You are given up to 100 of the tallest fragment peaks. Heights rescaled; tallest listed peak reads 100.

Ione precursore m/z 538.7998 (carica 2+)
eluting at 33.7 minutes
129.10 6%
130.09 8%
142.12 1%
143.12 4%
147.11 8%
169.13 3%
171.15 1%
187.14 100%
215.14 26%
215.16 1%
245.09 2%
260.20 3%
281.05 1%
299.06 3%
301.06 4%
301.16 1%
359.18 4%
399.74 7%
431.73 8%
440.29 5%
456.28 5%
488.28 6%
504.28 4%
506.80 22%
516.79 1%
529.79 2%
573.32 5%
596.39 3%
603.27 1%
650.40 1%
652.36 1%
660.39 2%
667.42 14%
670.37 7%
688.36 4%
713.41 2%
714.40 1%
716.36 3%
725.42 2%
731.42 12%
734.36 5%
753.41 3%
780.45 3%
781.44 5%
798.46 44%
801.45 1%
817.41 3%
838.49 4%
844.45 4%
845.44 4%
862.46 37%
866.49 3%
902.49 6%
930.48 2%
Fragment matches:
187.14	a2
798.46	y7-CH4SO
862.46	y7
215.14	b2
506.80	precursor-CH4SO(2+)
667.42	y6-CH4SO
731.42	y6
147.11	y1
130.09	y1-NH3
431.73	y7(2+)
670.37	b6
399.74	y7-CH4SO(2+)
488.28	y8(2+)
129.10	y1-H2O
902.49	a8
573.32	b5
440.29	y4-CH4SO
456.28	y8-CH4SO(2+)
359.18	int(MAR)
504.28	y4
845.44	y7-NH3
817.41	b7
866.49	b8-CH4SO
596.39	y5-CH4SO
753.41	b7-CH4SO
260.20	y2
660.39	y5
245.09	int(PM(ox))
529.79	precursor-H2O(2+)
930.48	b8
714.40	y6-NH3
652.36	b6-H2O
Possible identities:
- TLMARPM(ox)IK (prob. 0.99)
Molecular formula: C46H85N13O12S2; Calculated monoisotopic mass: 1075.5882 Da; Precursor error: -2.9 ppm; Protein match: Protein ABHD18 (ABHD18, Q0P651); Residues: 126-134; Species: Homo sapiens

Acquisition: Source organism: Homo sapiens. Enzyme: trypsin. Fragmented by HCD.